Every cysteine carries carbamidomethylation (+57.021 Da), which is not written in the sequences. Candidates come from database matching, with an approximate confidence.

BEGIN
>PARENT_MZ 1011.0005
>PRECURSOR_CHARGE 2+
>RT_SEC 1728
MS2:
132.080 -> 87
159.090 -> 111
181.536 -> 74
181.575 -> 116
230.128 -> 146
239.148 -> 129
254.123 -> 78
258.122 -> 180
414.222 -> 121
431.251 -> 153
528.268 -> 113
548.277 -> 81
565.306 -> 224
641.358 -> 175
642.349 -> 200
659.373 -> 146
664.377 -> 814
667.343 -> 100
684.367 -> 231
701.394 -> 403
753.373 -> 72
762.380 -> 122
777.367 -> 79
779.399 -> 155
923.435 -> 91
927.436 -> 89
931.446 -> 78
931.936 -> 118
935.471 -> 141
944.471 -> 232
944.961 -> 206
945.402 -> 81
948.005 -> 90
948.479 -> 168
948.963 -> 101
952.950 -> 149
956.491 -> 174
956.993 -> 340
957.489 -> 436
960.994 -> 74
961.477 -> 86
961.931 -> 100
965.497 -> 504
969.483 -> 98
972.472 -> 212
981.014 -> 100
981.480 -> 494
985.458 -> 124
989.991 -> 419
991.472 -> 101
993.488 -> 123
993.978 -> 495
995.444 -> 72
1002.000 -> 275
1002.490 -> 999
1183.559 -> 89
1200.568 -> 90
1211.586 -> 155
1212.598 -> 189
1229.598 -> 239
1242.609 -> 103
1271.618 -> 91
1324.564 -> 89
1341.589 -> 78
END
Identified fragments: 565.306 y4 | 664.377 y5 +V | 779.399 y6 +D | 258.122 b2 +AW | 414.222 b3 +R | 528.268 b4 +N | 684.367 b5 +R | 972.472 b7 +CQ | 1242.609 b9 +NR | 548.277 y4-NH3 | 762.380 y6-NH3 | 667.343 b5-NH3 | 230.128 a2 | 1002.000 precursor-H2O²⁺ | 1002.490 precursor-NH3²⁺ | 159.090 W immonium
Top hit: AWRNRCQNRDVRQYV
Confidence: confident, 99%
Modified residues: only the fixed ones
Chemical formula: C84H133N33O24S
Precursor error: -2.8 ppm
Matched intensity: 33%
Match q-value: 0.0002
Source protein: Lysozyme C (LYZ, P61626)
Position in protein: 129-143
Precursor neutral mass: 2019.986 Da
Order not fixed by the main ion series: A1-W2, C6-Q7, N8-R9, R12-V15

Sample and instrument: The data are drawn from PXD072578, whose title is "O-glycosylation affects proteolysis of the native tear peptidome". Organism(s): Homo sapiens. Sample conditions: material: tear fluid; extract: endogenous peptides (10 kDa filtrate). Take into account that no protease digestion was applied to these peptides. The peptide ions were fragmented by HCD; the mass spectrometer was Orbitrap Eclipse.